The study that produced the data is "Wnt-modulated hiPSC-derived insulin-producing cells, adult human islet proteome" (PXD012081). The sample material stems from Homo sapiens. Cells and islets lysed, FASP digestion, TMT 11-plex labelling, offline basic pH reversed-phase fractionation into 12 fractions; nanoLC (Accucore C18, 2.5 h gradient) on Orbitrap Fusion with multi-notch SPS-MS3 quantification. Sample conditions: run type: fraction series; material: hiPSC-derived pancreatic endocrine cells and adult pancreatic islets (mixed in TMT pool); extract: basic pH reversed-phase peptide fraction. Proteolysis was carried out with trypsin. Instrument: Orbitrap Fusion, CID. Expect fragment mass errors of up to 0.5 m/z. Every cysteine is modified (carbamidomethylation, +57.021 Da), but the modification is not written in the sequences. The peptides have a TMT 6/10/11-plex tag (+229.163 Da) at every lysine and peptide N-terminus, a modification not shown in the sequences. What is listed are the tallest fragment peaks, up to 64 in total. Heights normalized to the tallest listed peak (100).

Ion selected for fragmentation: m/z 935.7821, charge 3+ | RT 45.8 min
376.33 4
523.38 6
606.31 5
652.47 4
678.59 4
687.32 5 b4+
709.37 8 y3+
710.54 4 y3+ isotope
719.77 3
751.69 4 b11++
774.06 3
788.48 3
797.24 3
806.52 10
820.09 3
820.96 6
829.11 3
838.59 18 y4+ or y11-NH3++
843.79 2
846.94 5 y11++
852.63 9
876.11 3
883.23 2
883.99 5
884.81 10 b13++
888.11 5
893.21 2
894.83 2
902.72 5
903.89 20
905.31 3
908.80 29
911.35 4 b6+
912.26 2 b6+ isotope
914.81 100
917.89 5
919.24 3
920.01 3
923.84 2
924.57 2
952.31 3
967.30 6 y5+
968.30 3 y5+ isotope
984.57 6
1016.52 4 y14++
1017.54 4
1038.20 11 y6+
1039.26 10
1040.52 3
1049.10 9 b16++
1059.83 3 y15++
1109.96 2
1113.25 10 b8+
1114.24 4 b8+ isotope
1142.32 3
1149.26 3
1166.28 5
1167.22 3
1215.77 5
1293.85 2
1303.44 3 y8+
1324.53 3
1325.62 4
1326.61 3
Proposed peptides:
- SQLESHSDQNM[+15.9949]HQAEEWFK 0.99
Mods: oxidation on M11 | Molecular formula: C115[13C]8H183N31[15N]2O40S | Precursor mass error: +0.5 ppm | Matched intensity: 26% | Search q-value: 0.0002 | Species: Homo sapiens | Stretches of unproven order: S1-E4, S7-D8, Q9-M11, H12-Q13, W17-K19